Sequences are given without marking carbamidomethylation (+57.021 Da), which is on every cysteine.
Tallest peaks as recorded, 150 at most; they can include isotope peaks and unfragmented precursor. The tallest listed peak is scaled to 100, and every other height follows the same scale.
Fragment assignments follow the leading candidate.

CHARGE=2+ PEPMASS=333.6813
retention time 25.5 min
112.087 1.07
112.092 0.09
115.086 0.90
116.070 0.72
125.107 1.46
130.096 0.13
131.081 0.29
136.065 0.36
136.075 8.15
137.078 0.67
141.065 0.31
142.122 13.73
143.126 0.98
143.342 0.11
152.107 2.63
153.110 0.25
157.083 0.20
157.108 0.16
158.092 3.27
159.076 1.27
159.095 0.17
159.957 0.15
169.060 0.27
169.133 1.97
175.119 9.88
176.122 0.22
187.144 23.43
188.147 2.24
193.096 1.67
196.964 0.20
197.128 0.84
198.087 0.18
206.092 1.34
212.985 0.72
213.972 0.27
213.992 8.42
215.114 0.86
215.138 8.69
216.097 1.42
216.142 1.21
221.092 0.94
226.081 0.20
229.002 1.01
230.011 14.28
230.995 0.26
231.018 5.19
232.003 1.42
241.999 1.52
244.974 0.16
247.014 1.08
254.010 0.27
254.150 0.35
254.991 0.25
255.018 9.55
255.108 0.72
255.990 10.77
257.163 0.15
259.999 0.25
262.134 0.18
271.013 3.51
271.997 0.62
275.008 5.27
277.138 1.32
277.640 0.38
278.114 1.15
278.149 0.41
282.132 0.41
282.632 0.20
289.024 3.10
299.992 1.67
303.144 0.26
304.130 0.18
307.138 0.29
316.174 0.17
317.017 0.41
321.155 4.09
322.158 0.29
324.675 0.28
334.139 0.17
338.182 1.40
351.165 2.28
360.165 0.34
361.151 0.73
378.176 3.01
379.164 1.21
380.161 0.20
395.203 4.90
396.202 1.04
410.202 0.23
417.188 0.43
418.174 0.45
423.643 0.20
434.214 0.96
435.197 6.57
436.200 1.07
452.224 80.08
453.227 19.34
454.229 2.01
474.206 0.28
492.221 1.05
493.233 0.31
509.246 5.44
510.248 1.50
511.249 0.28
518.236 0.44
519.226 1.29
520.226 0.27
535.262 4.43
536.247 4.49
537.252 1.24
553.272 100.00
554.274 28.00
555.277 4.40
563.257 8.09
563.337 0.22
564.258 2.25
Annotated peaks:
175.119: y(1) +R
338.182: y(2) +Y
395.203: y(3) +G
452.224: y(4) +G
553.272: y(5) +T
277.138: y(5)²⁺
215.138: b(2) +IT
157.108: y(1)-H2O
158.092: y(1)-NH3
321.155: y(2)-NH3
378.176: y(3)-NH3
434.214: y(4)-H2O
435.197: y(4)-NH3
535.262: y(5)-H2O
536.247: y(5)-NH3
197.128: b(2)-H2O
254.150: b(3)-H2O
187.144: a(2)
324.675: p-H2O²⁺
131.081: internal-TG-CO
141.065: internal-TG-H2O
159.076: internal-TG
193.096: internal-GY-CO
198.087: internal-TGG-H2O
216.097: internal-TGG
221.092: internal-GY
278.114: internal-GGY
112.087: immonium R-NH3
136.075: immonium Y
137.078: immonium Y+i
159.095: y(1)-NH3+i
176.122: y(1)+i
188.147: a(2)+i
216.142: b(2)+i
277.640: y(5)²⁺+i
322.158: y(2)-NH3+i
436.200: y(4)-NH3+i
453.227: y(4)+i
454.229: y(4)+2i
537.252: y(5)-NH3+i
554.274: y(5)+i
555.277: y(5)+2i
Likeliest peptide: ITGGYR
Est. probability: 0.99
Other contenders: none in contention
PTMs: none; Formula: C29H47N9O9; Error: -2.4 ppm; Backbone bonds with an ion: 5 of 5; From protein: ADP-ribose glycohydrolase MACROD1 (MACROD1, Q9BQ69); Protein positions: 212-217; Neutral mass: 665.348 Da

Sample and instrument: Sample origin: Homo sapiens. Cleaved with trypsin. The fragments were produced by HCD.